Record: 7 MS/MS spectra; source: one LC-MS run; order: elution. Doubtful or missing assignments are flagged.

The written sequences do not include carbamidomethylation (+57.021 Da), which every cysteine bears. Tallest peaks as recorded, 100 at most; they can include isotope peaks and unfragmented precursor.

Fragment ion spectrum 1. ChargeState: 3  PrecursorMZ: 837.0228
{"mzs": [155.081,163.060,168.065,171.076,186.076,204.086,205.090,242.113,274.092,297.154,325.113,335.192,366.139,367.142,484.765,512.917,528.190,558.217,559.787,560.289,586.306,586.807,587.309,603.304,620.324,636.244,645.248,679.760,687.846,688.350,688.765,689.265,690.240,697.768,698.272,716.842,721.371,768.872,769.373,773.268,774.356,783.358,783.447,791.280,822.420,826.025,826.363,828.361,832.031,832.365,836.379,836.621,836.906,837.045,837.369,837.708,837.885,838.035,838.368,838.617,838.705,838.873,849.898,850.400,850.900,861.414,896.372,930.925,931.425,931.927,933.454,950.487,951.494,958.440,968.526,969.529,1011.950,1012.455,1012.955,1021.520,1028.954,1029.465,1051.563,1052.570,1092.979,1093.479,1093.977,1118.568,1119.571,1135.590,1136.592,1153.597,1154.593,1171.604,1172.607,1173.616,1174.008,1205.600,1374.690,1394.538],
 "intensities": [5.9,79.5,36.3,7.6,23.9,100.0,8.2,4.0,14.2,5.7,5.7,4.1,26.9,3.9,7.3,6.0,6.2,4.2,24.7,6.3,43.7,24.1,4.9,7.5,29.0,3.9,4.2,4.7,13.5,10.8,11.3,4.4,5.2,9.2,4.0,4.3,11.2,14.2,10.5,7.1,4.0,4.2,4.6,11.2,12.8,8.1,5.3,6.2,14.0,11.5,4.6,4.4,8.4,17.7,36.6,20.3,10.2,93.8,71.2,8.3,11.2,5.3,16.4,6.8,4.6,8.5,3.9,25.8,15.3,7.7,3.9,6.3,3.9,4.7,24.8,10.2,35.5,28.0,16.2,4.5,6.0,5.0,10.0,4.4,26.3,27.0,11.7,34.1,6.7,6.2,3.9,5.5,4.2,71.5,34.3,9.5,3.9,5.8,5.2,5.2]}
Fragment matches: 783.447 y_7; 168.065 HexNAc-2H2O; 186.076 HexNAc-H2O; 204.086 HexNAc; 366.139 HexHexNAc; 484.765 Y0++; 512.917 Y3+++; 528.190 Hex2HexNAc; 586.306 Y1++; 687.846 Y2++; 768.872 Y3++; 849.898 Y4++; 930.925 Y5++; 968.526 Y0; 1171.604 Y1; 1374.690 Y2; 205.090 HexNAc M+1; 367.142 HexHexNAc M+1; 586.807 Y1++ M+1; 587.309 Y1++ M+2; 688.350 Y2++ M+1; 769.373 Y3++ M+1; 850.400 Y4++ M+1; 850.900 Y4++ M+2; 931.425 Y5++ M+1; 931.927 Y5++ M+2; 969.529 Y0 M+1; 1172.607 Y1 M+1; 1173.616 Y1 M+2
Proposed peptide: NASIGLHTR, glycosylated (about 1541 Da of glycan, composition uncertain)
Chance of being right: 90%
Runners-up: none
Neutral mass: 2508.047 Da

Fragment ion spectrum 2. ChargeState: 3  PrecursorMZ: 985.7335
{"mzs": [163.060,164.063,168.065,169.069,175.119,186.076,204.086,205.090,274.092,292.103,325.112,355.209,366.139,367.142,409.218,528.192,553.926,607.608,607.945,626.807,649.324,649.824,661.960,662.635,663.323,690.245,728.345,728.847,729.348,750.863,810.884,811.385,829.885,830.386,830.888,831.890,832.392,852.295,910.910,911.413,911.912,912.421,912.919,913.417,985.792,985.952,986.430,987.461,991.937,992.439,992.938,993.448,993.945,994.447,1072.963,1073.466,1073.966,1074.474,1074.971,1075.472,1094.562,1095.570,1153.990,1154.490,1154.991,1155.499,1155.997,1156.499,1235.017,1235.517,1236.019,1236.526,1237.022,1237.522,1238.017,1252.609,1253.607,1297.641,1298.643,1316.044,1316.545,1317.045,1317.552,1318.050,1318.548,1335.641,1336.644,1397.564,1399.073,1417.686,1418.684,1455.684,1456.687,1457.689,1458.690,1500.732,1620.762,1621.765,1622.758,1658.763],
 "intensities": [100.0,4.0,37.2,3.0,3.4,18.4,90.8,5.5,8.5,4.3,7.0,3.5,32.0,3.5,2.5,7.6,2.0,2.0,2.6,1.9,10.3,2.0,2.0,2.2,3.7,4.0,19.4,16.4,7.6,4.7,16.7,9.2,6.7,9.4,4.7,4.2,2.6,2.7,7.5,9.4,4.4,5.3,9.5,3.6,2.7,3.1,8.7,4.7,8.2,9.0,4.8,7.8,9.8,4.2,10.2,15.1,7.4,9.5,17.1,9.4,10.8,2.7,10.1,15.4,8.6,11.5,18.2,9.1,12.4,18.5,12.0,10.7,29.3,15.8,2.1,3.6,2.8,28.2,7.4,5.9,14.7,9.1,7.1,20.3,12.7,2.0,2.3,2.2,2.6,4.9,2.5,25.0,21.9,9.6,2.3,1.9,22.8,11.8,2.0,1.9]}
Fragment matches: 175.119 y_1; 409.218 y_3; 168.065 HexNAc-2H2O; 186.076 HexNAc-H2O; 204.086 HexNAc; 366.139 HexHexNAc; 528.192 Hex2HexNAc; 607.608 Y3+++; 626.807 Y0++; 728.345 Y1++; 829.885 Y2++; 910.910 Y3++; 991.937 Y4++; 1072.963 Y5++; 1252.609 Y0; 1455.684 Y1; 1658.763 Y2; 169.069 HexNAc-2H2O M+1; 205.090 HexNAc M+1; 367.142 HexHexNAc M+1; 607.945 Y3+++ M+1; 728.847 Y1++ M+1; 729.348 Y1++ M+2; 830.386 Y2++ M+1; 830.888 Y2++ M+2; 911.413 Y3++ M+1; 911.912 Y3++ M+2; 912.421 Y3++ M+3; 992.439 Y4++ M+1; 992.938 Y4++ M+2; 993.448 Y4++ M+3; 1073.466 Y5++ M+1; 1073.966 Y5++ M+2; 1074.474 Y5++ M+3; 1253.607 Y0 M+1; 1456.687 Y1 M+1; 1457.689 Y1 M+2; 1458.690 Y1 M+3
Proposed peptide: SYHNQTISFR, glycosylated (about 1703 Da of glycan, composition uncertain)
Chance of being right: 90%
Runners-up: none
Neutral mass: 2954.179 Da

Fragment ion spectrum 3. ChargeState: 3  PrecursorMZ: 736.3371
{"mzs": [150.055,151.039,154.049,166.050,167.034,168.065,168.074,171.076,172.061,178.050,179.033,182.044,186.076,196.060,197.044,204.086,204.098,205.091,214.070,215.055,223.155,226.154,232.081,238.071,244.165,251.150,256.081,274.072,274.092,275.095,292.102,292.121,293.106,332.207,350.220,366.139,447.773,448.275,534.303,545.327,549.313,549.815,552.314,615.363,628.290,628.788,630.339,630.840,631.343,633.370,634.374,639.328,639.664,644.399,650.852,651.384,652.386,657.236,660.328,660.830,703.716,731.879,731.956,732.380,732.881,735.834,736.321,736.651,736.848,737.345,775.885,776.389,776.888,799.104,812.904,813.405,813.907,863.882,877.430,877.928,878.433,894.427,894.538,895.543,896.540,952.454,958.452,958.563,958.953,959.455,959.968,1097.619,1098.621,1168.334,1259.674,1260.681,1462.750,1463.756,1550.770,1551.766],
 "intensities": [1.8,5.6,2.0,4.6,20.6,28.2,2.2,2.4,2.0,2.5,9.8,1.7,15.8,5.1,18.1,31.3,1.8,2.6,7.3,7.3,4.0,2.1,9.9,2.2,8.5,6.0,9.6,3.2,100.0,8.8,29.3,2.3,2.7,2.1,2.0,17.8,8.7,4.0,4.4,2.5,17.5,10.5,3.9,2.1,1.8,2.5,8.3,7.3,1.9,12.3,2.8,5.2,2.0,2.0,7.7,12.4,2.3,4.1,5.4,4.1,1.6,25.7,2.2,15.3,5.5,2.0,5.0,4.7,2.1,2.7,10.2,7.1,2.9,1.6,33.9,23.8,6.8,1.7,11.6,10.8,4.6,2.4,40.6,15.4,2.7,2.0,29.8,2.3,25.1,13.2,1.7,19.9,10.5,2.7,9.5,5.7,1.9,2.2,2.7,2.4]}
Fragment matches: 244.165 y_2; 545.327 y_5; 644.399 y_6; 251.150 b_2; 350.220 b_3; 552.314 b_5; 651.384 b_6; 226.154 y_2-H2O; 332.207 b_3-H2O; 534.303 b_5-H2O; 633.370 b_6-H2O; 223.155 a_2; 168.065 HexNAc-2H2O; 186.076 HexNAc-H2O; 204.086 HexNAc; 274.092 NeuAc-H2O; 292.102 NeuAc; 366.139 HexHexNAc; 447.773 Y0++; 549.313 Y1++; 657.236 HexHexNAcNeuAc; 894.538 Y0; 1097.619 Y1; 205.091 HexNAc M+1; 275.095 NeuAc-H2O M+1; 293.106 NeuAc M+1; 448.275 Y0++ M+1; 549.815 Y1++ M+1; 634.374 b_6-H2O M+1; 652.386 b_6 M+1; 895.543 Y0 M+1; 896.540 Y0 M+2; 1098.621 Y1 M+1
Proposed peptide: HLVTTVPK with O-linked sugar of composition HexNAc2Hex2NeuAc2 (+1312.455 Da); the site is not settled
Chance of being right: 90%
Runners-up: none
Neutral mass: 2205.989 Da

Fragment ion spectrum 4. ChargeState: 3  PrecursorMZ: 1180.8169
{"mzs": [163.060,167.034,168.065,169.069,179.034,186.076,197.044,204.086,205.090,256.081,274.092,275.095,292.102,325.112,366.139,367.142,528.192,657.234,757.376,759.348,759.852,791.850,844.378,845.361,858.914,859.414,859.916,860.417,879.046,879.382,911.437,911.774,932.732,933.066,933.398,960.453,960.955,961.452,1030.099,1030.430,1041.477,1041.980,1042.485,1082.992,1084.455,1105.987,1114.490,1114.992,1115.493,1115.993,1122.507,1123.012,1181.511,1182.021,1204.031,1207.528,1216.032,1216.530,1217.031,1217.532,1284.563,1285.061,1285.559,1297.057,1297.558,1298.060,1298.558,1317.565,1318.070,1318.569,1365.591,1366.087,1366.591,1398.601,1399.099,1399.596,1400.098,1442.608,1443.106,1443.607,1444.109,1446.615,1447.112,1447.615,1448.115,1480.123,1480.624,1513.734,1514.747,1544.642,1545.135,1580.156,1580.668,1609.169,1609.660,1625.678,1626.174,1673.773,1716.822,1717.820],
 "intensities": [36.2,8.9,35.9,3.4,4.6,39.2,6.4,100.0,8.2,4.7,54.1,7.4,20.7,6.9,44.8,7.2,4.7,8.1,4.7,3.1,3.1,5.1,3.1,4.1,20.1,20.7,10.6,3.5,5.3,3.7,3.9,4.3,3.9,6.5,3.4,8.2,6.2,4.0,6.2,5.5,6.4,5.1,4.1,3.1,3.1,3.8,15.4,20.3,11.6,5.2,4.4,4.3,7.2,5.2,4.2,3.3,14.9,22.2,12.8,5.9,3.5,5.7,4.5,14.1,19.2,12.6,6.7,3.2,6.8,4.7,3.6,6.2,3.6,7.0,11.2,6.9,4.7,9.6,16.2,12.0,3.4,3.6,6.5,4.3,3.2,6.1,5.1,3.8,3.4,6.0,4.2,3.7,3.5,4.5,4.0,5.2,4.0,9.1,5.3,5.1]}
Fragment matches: 845.361 y_8; 168.065 HexNAc-2H2O; 186.076 HexNAc-H2O; 204.086 HexNAc; 366.139 HexHexNAc; 528.192 Hex2HexNAc; 757.376 Y0++; 858.914 Y1++; 960.453 Y2++; 1041.477 Y3++; 1122.507 Y4++; 1513.734 Y0; 1716.822 Y1; 169.069 HexNAc-2H2O M+1; 205.090 HexNAc M+1; 367.142 HexHexNAc M+1; 859.414 Y1++ M+1; 859.916 Y1++ M+2; 860.417 Y1++ M+3; 960.955 Y2++ M+1; 961.452 Y2++ M+2; 1041.980 Y3++ M+1; 1042.485 Y3++ M+2; 1123.012 Y4++ M+1; 1514.747 Y0 M+1; 1717.820 Y1 M+1
Proposed peptide: NITQIVGHSGCEAK plus an N-glycan near 2027 Da; its composition is open
Chance of being right: 90%
Runners-up: none
Neutral mass: 3539.429 Da

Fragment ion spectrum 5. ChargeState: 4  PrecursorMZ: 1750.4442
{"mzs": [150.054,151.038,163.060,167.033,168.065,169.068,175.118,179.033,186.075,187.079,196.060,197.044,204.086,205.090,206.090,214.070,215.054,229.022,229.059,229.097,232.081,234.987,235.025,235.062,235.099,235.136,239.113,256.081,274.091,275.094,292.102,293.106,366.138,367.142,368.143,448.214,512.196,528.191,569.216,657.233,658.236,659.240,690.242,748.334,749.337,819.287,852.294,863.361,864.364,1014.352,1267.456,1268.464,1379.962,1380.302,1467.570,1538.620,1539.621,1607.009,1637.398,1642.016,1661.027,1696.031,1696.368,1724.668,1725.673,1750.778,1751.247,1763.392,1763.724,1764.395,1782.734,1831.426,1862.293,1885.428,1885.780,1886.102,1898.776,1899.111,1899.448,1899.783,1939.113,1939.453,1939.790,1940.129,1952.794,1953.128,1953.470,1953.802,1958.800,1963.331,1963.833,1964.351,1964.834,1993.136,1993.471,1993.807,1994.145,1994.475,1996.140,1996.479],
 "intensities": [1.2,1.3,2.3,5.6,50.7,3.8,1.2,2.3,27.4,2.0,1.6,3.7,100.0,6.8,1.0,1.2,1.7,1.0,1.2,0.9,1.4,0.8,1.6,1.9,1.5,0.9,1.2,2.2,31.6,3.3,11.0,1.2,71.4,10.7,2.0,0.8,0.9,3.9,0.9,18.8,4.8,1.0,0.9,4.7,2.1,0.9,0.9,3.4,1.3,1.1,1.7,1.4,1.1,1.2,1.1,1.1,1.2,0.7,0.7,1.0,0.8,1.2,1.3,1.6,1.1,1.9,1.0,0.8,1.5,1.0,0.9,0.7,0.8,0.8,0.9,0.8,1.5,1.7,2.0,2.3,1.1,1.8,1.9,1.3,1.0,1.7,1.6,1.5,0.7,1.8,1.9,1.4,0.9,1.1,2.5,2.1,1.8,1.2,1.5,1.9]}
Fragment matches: no assignments
Proposed peptide: unidentified
Neutral mass: 6997.748 Da

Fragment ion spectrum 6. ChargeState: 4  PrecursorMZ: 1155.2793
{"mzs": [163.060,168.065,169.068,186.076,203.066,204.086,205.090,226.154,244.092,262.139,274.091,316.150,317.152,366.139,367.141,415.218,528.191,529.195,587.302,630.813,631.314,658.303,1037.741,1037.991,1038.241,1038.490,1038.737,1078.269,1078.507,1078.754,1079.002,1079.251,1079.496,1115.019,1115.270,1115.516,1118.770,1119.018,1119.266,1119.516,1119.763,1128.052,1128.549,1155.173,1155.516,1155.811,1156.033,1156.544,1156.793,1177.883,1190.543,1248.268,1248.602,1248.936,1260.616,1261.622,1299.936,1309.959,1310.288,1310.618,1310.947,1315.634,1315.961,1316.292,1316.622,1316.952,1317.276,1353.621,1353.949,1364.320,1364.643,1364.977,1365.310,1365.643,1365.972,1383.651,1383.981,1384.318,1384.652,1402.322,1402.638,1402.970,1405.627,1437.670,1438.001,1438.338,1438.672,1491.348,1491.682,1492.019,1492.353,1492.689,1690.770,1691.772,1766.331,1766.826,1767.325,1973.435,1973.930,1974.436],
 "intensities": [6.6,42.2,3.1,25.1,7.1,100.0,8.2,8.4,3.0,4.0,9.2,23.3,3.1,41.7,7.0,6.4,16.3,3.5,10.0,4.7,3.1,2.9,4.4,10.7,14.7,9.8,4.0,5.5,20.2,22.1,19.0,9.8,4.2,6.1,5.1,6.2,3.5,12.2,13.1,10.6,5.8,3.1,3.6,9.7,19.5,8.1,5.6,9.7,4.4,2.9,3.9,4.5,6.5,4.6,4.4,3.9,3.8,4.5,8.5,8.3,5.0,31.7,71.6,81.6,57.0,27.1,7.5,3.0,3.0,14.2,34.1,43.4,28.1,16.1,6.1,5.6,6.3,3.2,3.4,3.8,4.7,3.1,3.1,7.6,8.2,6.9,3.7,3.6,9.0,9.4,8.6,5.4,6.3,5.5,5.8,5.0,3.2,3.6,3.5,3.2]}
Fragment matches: 262.139 y_2; 587.302 y_5; 203.066 b_2; 316.150 b_3; 415.218 b_4; 658.303 b_6; 1690.770 b_15; 1128.052 b_20++; 168.065 HexNAc-2H2O; 186.076 HexNAc-H2O; 204.086 HexNAc; 366.139 HexHexNAc; 528.191 Hex2HexNAc; 1037.741 Y2++++; 1118.770 Y4++++; 1315.634 Y1+++; 1364.320 Y1+Fuc+++; 1491.348 Y4+++; 226.154 PK internal; 244.092 NE internal; 169.068 HexNAc-2H2O M+1; 205.090 HexNAc M+1; 317.152 b_3 M+1; 367.141 HexHexNAc M+1; 529.195 Hex2HexNAc M+1; 1037.991 Y2++++ M+1; 1038.241 Y2++++ M+2; 1038.490 Y2++++ M+3; 1119.018 Y4++++ M+1; 1119.266 Y4++++ M+2; 1119.516 Y4++++ M+3; 1128.549 b_20++ M+1; 1315.961 Y1+++ M+1; 1316.292 Y1+++ M+2; 1316.622 Y1+++ M+3; 1364.643 Y1+Fuc+++ M+1; 1364.977 Y1+Fuc+++ M+2; 1365.310 Y1+Fuc+++ M+3; 1491.682 Y4+++ M+1; 1492.019 Y4+++ M+2; 1492.353 Y4+++ M+3; 1691.772 b_15 M+1
Proposed peptide: SDLVNEEATGQFHVYPELPKPSISSNNSNPVEDK carrying about 876 Da of N-glycan of unsettled composition
Chance of being right: 90%
Runners-up: none
Neutral mass: 4617.088 Da

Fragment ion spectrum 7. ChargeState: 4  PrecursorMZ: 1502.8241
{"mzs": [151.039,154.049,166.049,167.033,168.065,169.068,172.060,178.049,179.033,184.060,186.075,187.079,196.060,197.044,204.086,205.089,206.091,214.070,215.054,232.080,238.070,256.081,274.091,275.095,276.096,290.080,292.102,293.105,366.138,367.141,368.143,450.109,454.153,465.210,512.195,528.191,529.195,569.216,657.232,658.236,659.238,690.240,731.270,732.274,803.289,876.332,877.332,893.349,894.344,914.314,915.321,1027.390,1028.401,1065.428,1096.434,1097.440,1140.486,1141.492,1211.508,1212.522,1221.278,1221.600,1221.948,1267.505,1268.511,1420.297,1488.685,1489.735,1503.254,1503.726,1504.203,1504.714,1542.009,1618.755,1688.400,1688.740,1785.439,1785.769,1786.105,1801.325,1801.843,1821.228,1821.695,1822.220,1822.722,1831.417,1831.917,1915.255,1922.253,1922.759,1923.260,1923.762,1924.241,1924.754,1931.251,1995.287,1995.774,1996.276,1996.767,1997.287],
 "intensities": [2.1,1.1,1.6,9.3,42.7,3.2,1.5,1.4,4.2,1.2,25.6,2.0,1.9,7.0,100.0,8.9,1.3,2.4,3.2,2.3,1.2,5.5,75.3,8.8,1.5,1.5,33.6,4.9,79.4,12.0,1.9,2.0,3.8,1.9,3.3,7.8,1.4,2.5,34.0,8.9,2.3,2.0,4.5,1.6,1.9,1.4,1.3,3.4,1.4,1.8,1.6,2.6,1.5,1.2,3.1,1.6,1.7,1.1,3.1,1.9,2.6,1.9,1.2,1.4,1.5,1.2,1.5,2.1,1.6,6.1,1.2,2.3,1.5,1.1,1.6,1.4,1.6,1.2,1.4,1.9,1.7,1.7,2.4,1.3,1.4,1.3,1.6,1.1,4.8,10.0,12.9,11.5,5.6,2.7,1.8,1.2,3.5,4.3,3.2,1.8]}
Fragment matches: 465.210 y_4; 893.349 y_8; 290.080 b_2; 450.109 b_3; 914.314 b_7; 1027.390 b_8; 1140.486 b_9; 1211.508 b_10; 876.332 y_8-NH3; 168.065 HexNAc-2H2O; 186.075 HexNAc-H2O; 204.086 HexNAc; 274.091 NeuAc-H2O; 292.102 NeuAc; 366.138 HexHexNAc; 512.195 HexHexNAcFuc; 528.191 Hex2HexNAc; 657.232 HexHexNAcNeuAc; 1922.253 Y1++; 1995.287 Y1+Fuc++; 169.068 HexNAc-2H2O M+1; 187.079 HexNAc-H2O M+1; 205.089 HexNAc M+1; 206.091 HexNAc M+2; 275.095 NeuAc-H2O M+1; 276.096 NeuAc-H2O M+2; 293.105 NeuAc M+1; 367.141 HexHexNAc M+1; 368.143 HexHexNAc M+2; 529.195 Hex2HexNAc M+1; 658.236 HexHexNAcNeuAc M+1; 659.238 HexHexNAcNeuAc M+2; 877.332 y_8-NH3 M+1; 915.321 b_7 M+1; 1028.401 b_8 M+1; 1141.492 b_9 M+1; 1922.759 Y1++ M+1; 1923.260 Y1++ M+2; 1923.762 Y1++ M+3; 1995.774 Y1+Fuc++ M+1; 1996.276 Y1+Fuc++ M+2; 1996.767 Y1+Fuc++ M+3
Proposed peptide: CECPFGYILAGNECVDTDECSVGNPCGNGTCK with an N-glycan of about 2368 Da, composition not settled
Chance of being right: 90%
Runners-up: none
Neutral mass: 6007.267 Da

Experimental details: Digestion: trypsin. Precursors were fragmented using HCD.